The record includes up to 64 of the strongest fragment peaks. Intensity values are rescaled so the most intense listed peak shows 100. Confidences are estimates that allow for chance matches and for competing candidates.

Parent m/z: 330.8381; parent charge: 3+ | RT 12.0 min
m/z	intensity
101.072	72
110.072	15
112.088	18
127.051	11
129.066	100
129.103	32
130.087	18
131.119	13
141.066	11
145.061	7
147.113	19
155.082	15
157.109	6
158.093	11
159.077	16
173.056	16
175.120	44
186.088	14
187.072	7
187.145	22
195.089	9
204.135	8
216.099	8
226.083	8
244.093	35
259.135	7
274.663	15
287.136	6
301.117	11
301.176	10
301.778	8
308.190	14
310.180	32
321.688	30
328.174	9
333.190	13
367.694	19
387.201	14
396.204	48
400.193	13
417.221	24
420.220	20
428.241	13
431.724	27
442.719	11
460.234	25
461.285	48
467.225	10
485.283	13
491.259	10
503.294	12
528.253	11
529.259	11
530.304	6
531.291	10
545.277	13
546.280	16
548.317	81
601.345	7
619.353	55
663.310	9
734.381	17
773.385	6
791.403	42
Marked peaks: y1 = 147.113, y4 = 461.285, y5 = 548.317, y5^2 = 274.663, y6 = 619.353, y6^2 = 310.180, y7 = 734.381, y7^2 = 367.694, y8 = 791.403, y8^2 = 396.204, y9^2 = 431.724, y10^2 = 460.234, b2 = 129.066, y1-H2O = 129.103, y1-NH3 = 130.087, y5-H2O = 530.304, y5-NH3 = 531.291, y6-H2O = 601.345, y6-H2O^2 = 301.176, y8-H2O = 773.385, y8-H2O^2 = 387.201, a2 = 101.072, int(SG-H2O) = 127.051, int(AS-H2O) = 141.066, int(SG) = 145.061, int(AS) = 159.077, int(GD) = 173.056, int(GAG) = 186.088, int(DA) = 187.072, int(ASG) = 216.099, int(AGD) = 244.093, int(GAGD) = 301.117, immonium R-NH3 = 112.088
Candidate: AGAGDASGTRK
Estimated confidence: very high
Lower-ranked matches: none
Molecular formula: C38H67N15O16; Precursor mass error: +3.5 ppm; Explained intensity: 67%; Bond coverage: 8 of 10; Organism: Homo sapiens; Observed mass: 989.492 Da

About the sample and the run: Derived from Homo sapiens. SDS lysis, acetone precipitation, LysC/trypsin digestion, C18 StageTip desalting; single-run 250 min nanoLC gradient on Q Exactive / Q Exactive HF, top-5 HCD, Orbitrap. Experimental condition: material: cell line; strain: IGROV1. Digested with trypsin. The fragments were produced by HCD.